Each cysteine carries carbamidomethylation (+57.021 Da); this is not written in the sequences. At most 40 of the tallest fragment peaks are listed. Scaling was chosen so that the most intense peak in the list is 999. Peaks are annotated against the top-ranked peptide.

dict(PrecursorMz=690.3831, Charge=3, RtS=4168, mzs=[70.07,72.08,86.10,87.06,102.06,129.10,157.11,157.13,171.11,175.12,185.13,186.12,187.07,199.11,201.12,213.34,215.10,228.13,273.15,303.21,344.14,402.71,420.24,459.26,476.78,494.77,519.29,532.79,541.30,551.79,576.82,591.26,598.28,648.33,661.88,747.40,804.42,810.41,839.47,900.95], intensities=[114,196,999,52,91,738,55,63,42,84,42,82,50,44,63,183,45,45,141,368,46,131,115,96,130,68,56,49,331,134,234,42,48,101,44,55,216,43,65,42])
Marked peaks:
70.07  Imm-P
72.08  Imm-V
86.10  Imm-L/I
87.06  Imm-N
102.06  Imm-E
157.11  y(1)-H2O
157.13  internal-AI-CO
171.11  internal-GL
175.12  y(1)
185.13  internal-AI
201.12  internal-VT
228.13  internal-LN
303.21  y(2)
402.71  y(7)(2+)
420.24  b(8)(2+)
459.26  y(8)(2+)
476.78  b(9)(2+)
494.77  y(9)(2+)
519.29  y(4)
532.79  b(10)-NH3(2+)
541.30  b(10)(2+)
576.82  b(11)(2+)
648.33  y(5)
661.88  b(13)(2+)
747.40  y(6)
804.42  y(7)
839.47  b(8)
ID: RPVTTGLNLEAIGVETDKR
ID confidence: 99%
Modified residues: none
Chemical formula: C88H153N27O30
Precursor error: -0.1 ppm
Matched intensity: 70%
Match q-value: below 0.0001
Organism: Cryptococcus neoformans
Order not shown by the fragments: R1-N8, T16-D17

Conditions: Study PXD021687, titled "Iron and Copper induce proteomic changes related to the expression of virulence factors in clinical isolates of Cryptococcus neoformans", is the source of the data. Species: Cryptococcus neoformans VNI. Conditions of this sample: strain: clinical isolate 2807 (VNI); material: cytoplasmic protein extract of yeast cells; medium: minimal medium. Protein digestion was performed with trypsin. What were the spectra measured on? Q Exactive HF.